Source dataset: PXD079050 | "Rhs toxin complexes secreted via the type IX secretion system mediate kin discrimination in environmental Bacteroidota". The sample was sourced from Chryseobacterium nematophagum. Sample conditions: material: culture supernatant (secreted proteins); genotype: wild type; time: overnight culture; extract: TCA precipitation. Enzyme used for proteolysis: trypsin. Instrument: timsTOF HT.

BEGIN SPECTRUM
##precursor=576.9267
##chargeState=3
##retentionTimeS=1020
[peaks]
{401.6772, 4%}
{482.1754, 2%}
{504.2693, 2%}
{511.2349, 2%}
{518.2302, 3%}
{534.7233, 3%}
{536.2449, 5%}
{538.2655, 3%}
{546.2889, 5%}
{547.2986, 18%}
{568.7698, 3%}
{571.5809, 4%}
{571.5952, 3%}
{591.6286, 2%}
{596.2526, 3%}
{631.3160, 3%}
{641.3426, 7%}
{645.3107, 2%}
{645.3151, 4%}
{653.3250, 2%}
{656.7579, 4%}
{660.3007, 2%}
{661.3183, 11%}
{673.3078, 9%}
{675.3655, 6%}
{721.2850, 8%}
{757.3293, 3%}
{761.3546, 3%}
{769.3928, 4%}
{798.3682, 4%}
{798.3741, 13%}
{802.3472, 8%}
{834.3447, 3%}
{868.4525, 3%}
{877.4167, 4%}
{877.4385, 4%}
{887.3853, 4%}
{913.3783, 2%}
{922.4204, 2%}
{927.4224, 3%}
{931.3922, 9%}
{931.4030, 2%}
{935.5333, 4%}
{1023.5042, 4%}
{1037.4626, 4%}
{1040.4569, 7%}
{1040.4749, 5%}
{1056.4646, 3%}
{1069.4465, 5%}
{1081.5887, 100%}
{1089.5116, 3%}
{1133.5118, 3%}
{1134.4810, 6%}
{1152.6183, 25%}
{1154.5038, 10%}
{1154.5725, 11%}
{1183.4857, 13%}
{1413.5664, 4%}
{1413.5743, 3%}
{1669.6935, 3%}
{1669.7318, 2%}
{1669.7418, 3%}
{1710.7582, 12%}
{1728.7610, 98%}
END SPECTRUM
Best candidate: REYSHEEHDEEIR
Conf.: near certain, 99%
Modifications: none; Calculated mass: 1727.7499 Da; Protein: Polyribonucleotide nucleotidyltransferase (pnp, A0A3M7TIS5); Position in protein: 236-248; Organism: Chryseobacterium nematophagum
Fragment annotation: 401.6772 b6^2, 518.2302 b4-18, 534.7233 b8^2, 536.2449 b4, 546.2889 y4, 645.3107 a5, 656.7579 b10^2, 661.3183 y5, 673.3078 b5, 721.2850 b11^2, 798.3741 y6, 802.3472 b6, 913.3783 b7-18, 927.4224 y7, 931.3922 b7, 1056.4646 y8, 1183.4857 b9, 1728.7610 precursor